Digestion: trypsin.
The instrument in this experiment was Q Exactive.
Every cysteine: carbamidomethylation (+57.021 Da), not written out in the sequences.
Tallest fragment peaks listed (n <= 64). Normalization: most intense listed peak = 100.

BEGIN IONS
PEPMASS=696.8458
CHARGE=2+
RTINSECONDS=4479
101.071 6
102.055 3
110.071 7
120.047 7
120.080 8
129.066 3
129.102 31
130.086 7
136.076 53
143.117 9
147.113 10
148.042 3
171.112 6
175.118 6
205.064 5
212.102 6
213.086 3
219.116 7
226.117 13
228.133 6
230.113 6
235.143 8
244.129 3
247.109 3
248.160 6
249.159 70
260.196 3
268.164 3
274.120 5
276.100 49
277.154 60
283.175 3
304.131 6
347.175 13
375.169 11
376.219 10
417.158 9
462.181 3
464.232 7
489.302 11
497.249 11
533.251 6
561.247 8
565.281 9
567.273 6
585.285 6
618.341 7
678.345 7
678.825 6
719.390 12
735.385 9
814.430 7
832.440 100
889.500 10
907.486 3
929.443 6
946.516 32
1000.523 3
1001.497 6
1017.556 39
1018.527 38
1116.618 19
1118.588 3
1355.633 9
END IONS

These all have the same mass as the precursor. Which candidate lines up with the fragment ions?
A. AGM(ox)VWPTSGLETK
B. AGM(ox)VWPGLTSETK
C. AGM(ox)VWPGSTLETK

The answer is B. Ion matches (b and y): 9 for A, 11 for B and 9 for C.

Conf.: 0.99
Labelled peaks: 147.113 is y1 +K; 248.160 is y2 +T; 464.232 is y4 +SE; 565.281 is y5 +T; 735.385 is y7 +GL; 832.440 is y8 +P; 1018.527 is y9 +W; 129.066 is b2 +AG; 276.100 is b3 +M(ox); 375.169 is b4 +V; 561.247 is b5 +W; 129.102 is y1-H2O; 130.086 is y1-NH3; 814.430 is y8-H2O; 1001.497 is y9-NH3; 212.102 is b3-CH4SO; 497.249 is b5-CH4SO; 101.071 is a2; 347.175 is a4; 533.251 is a5; 268.164 is internal PGL; 304.131 is internal GM(ox)V; 585.285 is internal PGLTSE; 102.055 is E immonium